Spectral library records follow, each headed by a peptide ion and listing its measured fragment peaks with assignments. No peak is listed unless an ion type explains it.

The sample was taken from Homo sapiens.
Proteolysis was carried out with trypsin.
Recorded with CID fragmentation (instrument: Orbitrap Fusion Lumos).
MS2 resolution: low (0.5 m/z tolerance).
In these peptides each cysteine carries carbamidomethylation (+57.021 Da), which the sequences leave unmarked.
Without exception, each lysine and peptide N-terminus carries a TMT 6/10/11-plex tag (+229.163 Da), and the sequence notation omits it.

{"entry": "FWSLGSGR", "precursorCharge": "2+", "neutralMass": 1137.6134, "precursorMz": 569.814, "peakList": {"175.10": [6, "y1"],"215.12": [7, "y2-17"],"232.16": [3, "y2"],"302.12": [7, "y3-17"],"319.21": [4, "y3"],"349.26": [22, "a1"],"359.16": [16, "y4-17"],"376.23": [18, "y4"],"377.22": [52, "b1"],"472.32": [4, "y5-17"],"489.26": [14, "y5"],"535.33": [10, "a2"],"560.83": [65, "prec-18^2+"],"563.29": [21, "b2"],"576.32": [22, "y6"],"632.36": [8, "b3-18"],"650.35": [42, "b3"],"735.39": [9, "a4"],"744.37": [3, "y7-18"],"745.41": [19, "b4-18"],"746.40": [5, "b4-18 M+1"],"762.40": [100, "y7"],"820.43": [40, "b5"],"879.45": [5, "a6"],"889.45": [6, "b6-18"],"907.46": [33, "b6"],"946.48": [10, "b7-18"],"964.50": [29, "b7"]}}
Conf.: very strong

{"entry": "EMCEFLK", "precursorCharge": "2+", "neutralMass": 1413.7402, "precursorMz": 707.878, "peakList": {"331.22": [33, "a1"],"359.21": [86, "b1"],"376.24": [91, "y1"],"489.38": [68, "y2"],"636.37": [60, "y3"],"650.31": [17, "b3"],"699.11": [100, "prec-18^2+"],"751.34": [12, "a4"],"765.48": [25, "y4"],"779.30": [40, "b4"],"925.46": [36, "y5"],"926.34": [69, "b5"],"1039.53": [74, "b6"],"1056.49": [55, "y6"],"1057.53": [13, "y6 M+1"]}}
Conf.: very strong

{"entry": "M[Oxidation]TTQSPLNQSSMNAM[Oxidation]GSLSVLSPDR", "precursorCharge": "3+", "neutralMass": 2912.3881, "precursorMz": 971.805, "peakList": {"387.23": [21, "y3"],"474.20": [45, "y4"],"475.25": [12, "y4 M+1"],"587.29": [21, "y5"],"588.28": [7, "y5 M+1"],"686.37": [10, "y6"],"707.30": [13, "b4"],"773.40": [18, "y7"],"794.46": [24, "b5"],"795.39": [7, "b5 M+1"],"886.59": [8, "y8"],"942.56": [13, "b15^2+"],"1004.55": [9, "b7"],"1005.63": [17, "b17-18^2+"],"1014.75": [10, "b17^2+"],"1071.49": [12, "b18^2+"],"1114.82": [9, "b19^2+"],"1155.53": [31, "b20-18^2+"],"1168.37": [7, "y22^2+"],"1177.64": [11, "y11"],"1221.06": [100, "b21^2+"],"1246.49": [12, "b9"],"1247.55": [10, "b9 M+1"],"1264.56": [38, "b22^2+"],"1333.62": [9, "b10"],"1334.58": [9, "b10 M+1"]}}
Conf.: strong
Competing matches: M[Oxidation]TTQSPLNQSSM[Oxidation]NAMGSLSVLSPDR (very weak)

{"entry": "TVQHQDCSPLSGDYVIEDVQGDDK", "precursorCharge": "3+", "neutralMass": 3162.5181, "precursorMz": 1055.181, "peakList": {"376.26": [25, "y1"],"491.30": [22, "y2"],"558.36": [14, "b3"],"606.39": [13, "y3"],"663.32": [68, "y4"],"664.27": [25, "y4 M+1"],"695.37": [14, "b4"],"698.49": [22, "b10^2+"],"742.09": [17, "b11^2+"],"773.38": [17, "y5-18"],"774.37": [46, "y5-17"],"791.37": [53, "y5"],"792.46": [17, "y5 M+1"],"823.45": [14, "b5"],"828.16": [100, "b13^2+"],"890.50": [51, "y6"],"891.44": [23, "y6 M+1"],"909.35": [53, "b14^2+"],"938.45": [20, "b6"],"958.91": [86, "b15^2+"],"990.40": [16, "y16^2+"],"1005.51": [58, "y7"],"1006.55": [36, "y7 M+1"],"1015.43": [54, "b16^2+"],"1080.31": [46, "b17^2+"],"1116.48": [14, "y8-18"],"1117.48": [15, "y8-17"],"1134.52": [75, "y8"],"1135.48": [49, "y8 M+1"],"1137.44": [35, "b18^2+"],"1167.54": [20, "b8-18"],"1185.48": [23, "b8"],"1247.61": [87, "y9"],"1248.60": [64, "y9 M+1"],"1251.03": [27, "b20^2+"],"1279.79": [15, "b21^2+"],"1337.49": [38, "b22^2+"],"1346.68": [20, "y10"],"1394.98": [25, "b23^2+"],"1395.64": [22, "b10"],"1396.57": [17, "b10 M+1"],"1509.72": [17, "y11"],"1510.70": [20, "y11 M+1"],"1681.68": [16, "y13"],"1682.72": [16, "y13 M+1"]}}
Conf.: very strong